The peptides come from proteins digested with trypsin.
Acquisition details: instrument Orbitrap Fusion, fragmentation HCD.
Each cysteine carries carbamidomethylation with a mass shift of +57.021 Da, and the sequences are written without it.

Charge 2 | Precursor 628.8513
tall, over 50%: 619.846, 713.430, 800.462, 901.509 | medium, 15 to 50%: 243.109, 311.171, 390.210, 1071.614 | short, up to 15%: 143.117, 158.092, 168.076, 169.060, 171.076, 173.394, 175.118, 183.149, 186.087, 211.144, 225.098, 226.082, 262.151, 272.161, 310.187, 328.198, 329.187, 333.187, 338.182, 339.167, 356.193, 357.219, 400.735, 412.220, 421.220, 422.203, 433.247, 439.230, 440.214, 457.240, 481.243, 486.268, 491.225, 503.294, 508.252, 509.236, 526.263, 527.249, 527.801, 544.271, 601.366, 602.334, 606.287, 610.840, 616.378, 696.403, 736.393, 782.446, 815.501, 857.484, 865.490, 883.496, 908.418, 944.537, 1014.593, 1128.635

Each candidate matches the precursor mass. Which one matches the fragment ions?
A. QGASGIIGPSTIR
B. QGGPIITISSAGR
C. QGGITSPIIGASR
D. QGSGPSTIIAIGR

C; QGGITSPIIGASR. b and y ions matched to peaks: 4 for A, 7 for B, 19 for C and 4 for D.

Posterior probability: 99%
Annotation: {"y1": 175.118, "y2": 262.151, "y3": 333.187, "y4": 390.210, "y5": 503.294, "y6": 616.378, "y7": 713.430, "y7++": 357.219, "y8": 800.462, "y8++": 400.735, "y9": 901.509, "y10": 1014.593, "y11": 1071.614, "y12": 1128.635, "b2": 186.087, "b3": 243.109, "b4": 356.193, "b5": 457.240, "b6": 544.271, "y5-NH3": 486.268, "y7-NH3": 696.403, "y8-H2O": 782.446, "y9-H2O": 883.496, "y11-NH3++": 527.801, "b2-H2O": 168.076, "b2-NH3": 169.060, "b3-H2O": 225.098, "b3-NH3": 226.082, "b4-H2O": 338.182, "b4-NH3": 339.167, "b5-H2O": 439.230, "b5-NH3": 440.214, "b6-H2O": 526.263, "b6-NH3": 527.249, "b8-H2O": 736.393, "a2": 158.092, "a4": 328.198, "parent-H2O++": 619.846, "int. PI-CO": 183.149, "int. PI": 211.144, "int. GIT": 272.161}